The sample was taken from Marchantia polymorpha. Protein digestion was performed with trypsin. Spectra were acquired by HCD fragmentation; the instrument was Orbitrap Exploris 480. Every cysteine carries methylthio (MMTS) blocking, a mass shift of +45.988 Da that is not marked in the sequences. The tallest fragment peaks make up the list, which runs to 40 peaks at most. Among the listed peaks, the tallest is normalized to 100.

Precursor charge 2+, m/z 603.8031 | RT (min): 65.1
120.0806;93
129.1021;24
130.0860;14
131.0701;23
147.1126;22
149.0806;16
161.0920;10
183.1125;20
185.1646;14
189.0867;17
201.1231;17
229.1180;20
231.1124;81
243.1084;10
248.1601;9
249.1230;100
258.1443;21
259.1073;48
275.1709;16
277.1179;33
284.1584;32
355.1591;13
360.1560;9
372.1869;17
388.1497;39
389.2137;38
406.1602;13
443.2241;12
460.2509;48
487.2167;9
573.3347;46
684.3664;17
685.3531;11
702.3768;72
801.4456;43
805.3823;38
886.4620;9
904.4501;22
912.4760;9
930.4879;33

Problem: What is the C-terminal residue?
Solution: Lysine, K.

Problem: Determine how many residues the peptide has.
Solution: The peptide is 10 residues long.

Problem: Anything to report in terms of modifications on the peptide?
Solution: No, there is none to report.

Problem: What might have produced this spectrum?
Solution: EFEVELANQK (99%)

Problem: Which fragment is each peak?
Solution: 120.0806 = immonium F; 129.1021 = y1-H2O; 130.0860 = y1-NH3; 147.1126 = y1; 201.1231 = internal EV-CO; 229.1180 = internal EV; 243.1084 = internal NQ; 249.1230 = a2; 258.1443 = y2-NH3; 259.1073 = b2-H2O; 275.1709 = y2; 277.1179 = b2; 372.1869 = y3-NH3; 388.1497 = b3-H2O; 389.2137 = y3; 406.1602 = b3; 443.2241 = y4-NH3; 460.2509 = y4; 487.2167 = b4-H2O; 573.3347 = y5; 684.3664 = y6-H2O; 685.3531 = y6-NH3; 702.3768 = y6; 801.4456 = y7; 912.4760 = y8-H2O; 930.4879 = y8

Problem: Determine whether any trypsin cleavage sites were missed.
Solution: The peptide contains none.

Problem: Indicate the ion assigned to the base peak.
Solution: m/z 249.1230 is labelled a2, which refers to the first 2 residues (EF), charge 1+, minus CO.

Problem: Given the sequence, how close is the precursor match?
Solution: The error is -1.0 ppm relative to the theoretical m/z of 603.8037.

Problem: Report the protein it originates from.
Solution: Protease Do-like PDZ domain-containing protein (AXG93_2839s1370, A0A176VFF4), residues 480 to 489 (not unique: other genes encoding it, 1).